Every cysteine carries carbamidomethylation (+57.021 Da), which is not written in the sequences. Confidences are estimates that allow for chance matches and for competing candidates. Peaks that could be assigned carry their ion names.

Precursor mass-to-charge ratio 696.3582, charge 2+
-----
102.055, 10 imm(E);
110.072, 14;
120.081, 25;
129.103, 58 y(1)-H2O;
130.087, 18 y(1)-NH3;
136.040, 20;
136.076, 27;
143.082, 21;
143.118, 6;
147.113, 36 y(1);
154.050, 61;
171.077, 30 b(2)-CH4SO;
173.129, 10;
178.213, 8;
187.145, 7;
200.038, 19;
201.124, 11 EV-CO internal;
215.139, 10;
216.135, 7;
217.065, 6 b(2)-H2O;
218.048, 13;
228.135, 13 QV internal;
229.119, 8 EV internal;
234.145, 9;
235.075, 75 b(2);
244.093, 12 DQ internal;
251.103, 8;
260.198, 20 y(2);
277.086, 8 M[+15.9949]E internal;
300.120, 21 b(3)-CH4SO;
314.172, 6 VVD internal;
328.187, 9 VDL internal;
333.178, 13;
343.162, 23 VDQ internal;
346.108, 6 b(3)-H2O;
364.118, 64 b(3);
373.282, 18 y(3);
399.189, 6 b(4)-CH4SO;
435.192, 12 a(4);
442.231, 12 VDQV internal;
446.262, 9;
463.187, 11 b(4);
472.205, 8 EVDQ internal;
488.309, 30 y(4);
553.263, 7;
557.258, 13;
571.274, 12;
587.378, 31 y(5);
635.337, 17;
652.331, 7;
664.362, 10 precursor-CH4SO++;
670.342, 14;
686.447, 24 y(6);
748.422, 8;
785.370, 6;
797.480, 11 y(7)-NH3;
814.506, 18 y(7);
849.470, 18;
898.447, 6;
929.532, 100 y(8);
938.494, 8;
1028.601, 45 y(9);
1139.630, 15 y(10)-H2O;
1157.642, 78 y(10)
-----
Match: SM[+15.9949]EVDQVVDLLK
Chance of being right: 0.99
Alternative assignments: none
Modifications: oxidation on M2; Molecular formula: C59H102N14O22S; Calculated mass: 1390.7014 Da; Precursor mass error: +0.3 ppm; Intensity explained: 68%; Bonds covered: 10 of 11; Observed mass: 1390.702 Da; Order taken from the database: S1-M2

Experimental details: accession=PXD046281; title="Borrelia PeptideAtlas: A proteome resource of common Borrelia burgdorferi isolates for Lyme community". Source organism: Borreliella burgdorferi. Experimental condition: run type: fraction series; strain: B31-5A4; extract: total proteome, high pH reversed-phase fractionation; fraction: fraction 1.